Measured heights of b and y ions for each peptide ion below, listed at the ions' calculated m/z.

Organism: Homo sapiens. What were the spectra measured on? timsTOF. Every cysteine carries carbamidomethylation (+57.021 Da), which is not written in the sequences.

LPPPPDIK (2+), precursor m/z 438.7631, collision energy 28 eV
211.14 311 (b2)
260.20 279 (y2)
375.22 224 (y3)
405.25 275 (b4)
472.28 402 (y4)
569.33 489 (y5)
617.33 246 (b6)
666.38 999 (y6)
763.43 344 (y7)

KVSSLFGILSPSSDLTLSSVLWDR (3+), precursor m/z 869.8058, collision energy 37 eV
476.23 290 (y3)
488.27 763 (y8++)
515.32 687 (b5)
538.79 118 (y9++)
589.31 666 (y4)
608.85 612 (b12++)
652.37 827 (b13++)
662.39 580 (b6)
688.38 644 (y5)
719.41 451 (b7)
766.42 999 (b15++)
775.41 634 (y6)
788.40 741 (y14++)
816.95 719 (b16++)
832.49 365 (b8)
862.44 398 (y7)
873.49 784 (b17++)
945.58 440 (b9)
975.53 698 (y8)
1010.05 687 (b20++)
1032.61 473 (b10)
1076.57 365 (y9)
1189.66 548 (y10)

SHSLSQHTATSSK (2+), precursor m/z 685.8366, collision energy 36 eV
225.10 474 (b2)
312.13 296 (b3)
422.22 681 (y4)
425.21 859 (b4)
493.26 666 (y5)
512.25 614 (b5)
594.31 940 (y6)
640.30 437 (b6)
731.37 548 (y7)
859.43 266 (y8)
878.41 437 (b8)
946.46 999 (y9)
1050.50 296 (b10)
1059.54 363 (y10)
1146.57 599 (y11)

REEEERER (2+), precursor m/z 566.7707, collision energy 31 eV
286.15 991 (b2)
304.16 999 (y2)
415.19 661 (b3)
460.26 787 (y3)
544.24 401 (b4)
589.31 480 (y4)
673.28 598 (b5)
718.35 598 (y5)
829.38 519 (b6)
847.39 755 (y6)
958.42 496 (b7)
976.43 606 (y7)

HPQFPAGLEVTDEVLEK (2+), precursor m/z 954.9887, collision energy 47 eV
235.12 352 (b2)
363.18 327 (b3)
510.25 999 (b4)
617.35 289 (y5)
732.38 283 (y6)
735.36 540 (b7)
833.43 339 (y7)
848.44 314 (b8)
977.48 289 (b9)
1520.74 270 (b14)

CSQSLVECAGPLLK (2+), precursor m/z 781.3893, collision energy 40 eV
376.13 462 (b3)
463.16 999 (b4)
470.33 651 (y4)
527.36 469 (y5)
598.39 500 (y6)
675.31 257 (b6)
758.42 946 (y7)
887.47 689 (y8)
986.53 741 (y9)
1035.42 379 (b9)
1186.65 469 (y11)
1302.58 318 (b12)
1401.74 159 (y13)

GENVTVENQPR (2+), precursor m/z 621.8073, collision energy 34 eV
272.17 514 (y2)
301.11 257 (b3)
400.18 229 (b4)
400.23 225 (y3)
514.27 249 (y4)
643.32 746 (y5)
742.38 217 (y6)
843.38 353 (b8)
843.43 999 (y7)
942.50 233 (y8)
1056.54 389 (y9)